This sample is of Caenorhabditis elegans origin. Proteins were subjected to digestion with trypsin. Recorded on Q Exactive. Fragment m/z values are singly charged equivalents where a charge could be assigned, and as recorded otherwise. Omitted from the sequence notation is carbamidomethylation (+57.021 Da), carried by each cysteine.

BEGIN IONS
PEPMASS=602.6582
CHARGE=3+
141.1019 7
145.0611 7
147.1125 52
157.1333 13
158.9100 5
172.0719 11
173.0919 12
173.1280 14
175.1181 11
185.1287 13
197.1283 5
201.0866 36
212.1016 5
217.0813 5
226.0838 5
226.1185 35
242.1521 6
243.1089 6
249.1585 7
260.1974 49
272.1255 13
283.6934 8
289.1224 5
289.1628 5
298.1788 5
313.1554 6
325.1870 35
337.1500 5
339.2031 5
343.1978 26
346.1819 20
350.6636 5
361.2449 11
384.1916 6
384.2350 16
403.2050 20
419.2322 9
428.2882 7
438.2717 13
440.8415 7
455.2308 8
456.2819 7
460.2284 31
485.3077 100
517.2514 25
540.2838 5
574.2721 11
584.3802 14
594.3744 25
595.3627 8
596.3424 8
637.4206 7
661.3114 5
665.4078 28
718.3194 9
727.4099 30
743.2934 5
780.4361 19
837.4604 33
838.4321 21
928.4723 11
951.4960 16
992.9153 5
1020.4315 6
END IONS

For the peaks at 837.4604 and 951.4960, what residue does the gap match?
It works out to 114.0356, which fits asparagine (N) (residue mass 114.0429).

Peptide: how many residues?
16 residues.

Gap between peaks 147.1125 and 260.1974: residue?
Delta = 113.0849; match: leucine or isoleucine (L/I) (residue mass 113.0841).

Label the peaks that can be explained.
147.1125 -> y1, 260.1974 -> y2, 485.3077 -> y4, 727.4099 -> y6, 384.2350 -> b3, 594.3744 -> b5, 665.4078 -> b6, 780.4361 -> b7, 837.4604 -> b8, 419.2322 -> b8 2+, 951.4960 -> b9, 540.2838 -> b10 2+, 596.3424 -> y5-NH3, 838.4321 -> y7-NH3, 157.1333 -> internal IA-CO, 172.0719 -> internal GN, 185.1287 -> internal IA, 226.1185 -> internal QP, 242.1521 -> internal QI, 243.1089 -> internal NQ, 339.2031 -> internal PQI

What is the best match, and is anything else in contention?
INRPIAN[Deamidated]GNQNQPQIK 0.99

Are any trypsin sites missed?
It has none.

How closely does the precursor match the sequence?
The calculated value is m/z 602.6587, and the resulting error is -0.9 ppm.

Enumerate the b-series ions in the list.
b3, b5, b6, b7, b8, b9 and b10.

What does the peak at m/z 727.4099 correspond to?
m/z 727.4099 represents y6, namely the last 6 residues (NQPQIK), charge 1+.